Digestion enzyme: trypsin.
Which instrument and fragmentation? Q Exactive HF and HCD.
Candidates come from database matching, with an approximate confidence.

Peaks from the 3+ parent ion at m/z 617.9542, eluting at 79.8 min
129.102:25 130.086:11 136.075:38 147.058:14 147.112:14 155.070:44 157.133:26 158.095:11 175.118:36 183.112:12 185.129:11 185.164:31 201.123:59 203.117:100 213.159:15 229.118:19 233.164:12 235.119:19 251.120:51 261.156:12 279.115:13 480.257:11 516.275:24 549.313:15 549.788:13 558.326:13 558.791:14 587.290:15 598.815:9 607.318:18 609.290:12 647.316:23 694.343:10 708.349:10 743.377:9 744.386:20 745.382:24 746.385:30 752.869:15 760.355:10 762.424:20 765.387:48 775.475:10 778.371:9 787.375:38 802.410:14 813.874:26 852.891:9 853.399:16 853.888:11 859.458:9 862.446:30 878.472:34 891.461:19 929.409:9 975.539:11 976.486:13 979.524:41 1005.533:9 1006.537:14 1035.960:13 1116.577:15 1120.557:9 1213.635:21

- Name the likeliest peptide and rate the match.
  FMADC(pam)PHTIGVEFGTR, probability 90%

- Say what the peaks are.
  y(1)-NH3 158.095, y(1) 175.118, a(2) 251.120, b(2) 279.115, y(4) 480.257, y(10)-H2O(2+) 549.788, y(10)(2+) 558.791, y(11)-NH3(2+) 598.815, y(11)(2+) 607.318, y(5) 609.290, y(12)(2+) 694.343, y(7) 765.387, y(14)-H2O(2+) 778.371, y(14)(2+) 787.375, y(15)(2+) 852.891, y(15)(2+) isotope 853.399, y(8) 878.472, y(9) 979.524, y(10) 1116.577, y(11) 1213.635

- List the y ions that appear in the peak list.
  y1, y4, y5, y7, y8, y9, y10, y11, y12, y14 and y15.